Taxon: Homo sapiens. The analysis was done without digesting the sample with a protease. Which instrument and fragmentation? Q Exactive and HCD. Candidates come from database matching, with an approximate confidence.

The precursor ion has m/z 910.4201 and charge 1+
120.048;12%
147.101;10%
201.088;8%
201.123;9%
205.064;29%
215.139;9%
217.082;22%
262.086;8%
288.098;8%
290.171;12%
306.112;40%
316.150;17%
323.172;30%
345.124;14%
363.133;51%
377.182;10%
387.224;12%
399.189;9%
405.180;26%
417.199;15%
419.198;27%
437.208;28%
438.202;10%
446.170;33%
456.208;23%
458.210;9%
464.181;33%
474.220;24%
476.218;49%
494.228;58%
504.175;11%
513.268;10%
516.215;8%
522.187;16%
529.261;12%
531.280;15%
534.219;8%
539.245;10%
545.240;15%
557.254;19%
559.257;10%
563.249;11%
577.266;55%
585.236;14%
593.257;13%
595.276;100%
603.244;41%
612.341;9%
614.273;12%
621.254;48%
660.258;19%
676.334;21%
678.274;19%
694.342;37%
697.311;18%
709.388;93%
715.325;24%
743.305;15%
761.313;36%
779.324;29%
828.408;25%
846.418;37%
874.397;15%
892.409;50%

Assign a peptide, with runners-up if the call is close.
* SEVTGM[+15.9949]GTL - almost certain, 99%

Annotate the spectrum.
201.123 = internal-VT; 205.064 = internal-GM[+15.9949]; 215.139 = y2-H2O; 217.082 = b2; 262.086 = internal-GM[+15.9949]G; 290.171 = y3; 306.112 = internal-TGM[+15.9949]; 316.150 = b3; 363.133 = internal-TGM[+15.9949]G; 399.189 = b4-H2O; 405.180 = internal-VTGM[+15.9949]; 417.199 = b4; 419.198 = y4-H2O; 437.208 = y4; 456.208 = b5-H2O; 474.220 = b5; 476.218 = y5-H2O; 494.228 = y5; 531.280 = y6-CH4SO; 557.254 = b6-CH4SO; 577.266 = y6-H2O; 593.257 = a6; 595.276 = y6; 603.244 = b6-H2O; 621.254 = b6; 676.334 = y7-H2O; 678.274 = b7; 694.342 = y7; 715.325 = b8-CH4SO; 761.313 = b8-H2O; 779.324 = b8; 846.418 = precursor-CH4SO; 892.409 = precursor-H2O

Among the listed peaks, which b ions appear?
b2, b3, b4, b5, b6, b7 and b8.

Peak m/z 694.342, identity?
The peak at m/z 694.342 is the ion y7, which here means the last 7 residues (VTGMGTL), charge 1+.

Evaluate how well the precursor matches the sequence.
m/z (calc) = 910.4186; error = +1.6 ppm.

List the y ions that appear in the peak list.
y3, y4, y5, y6 and y7.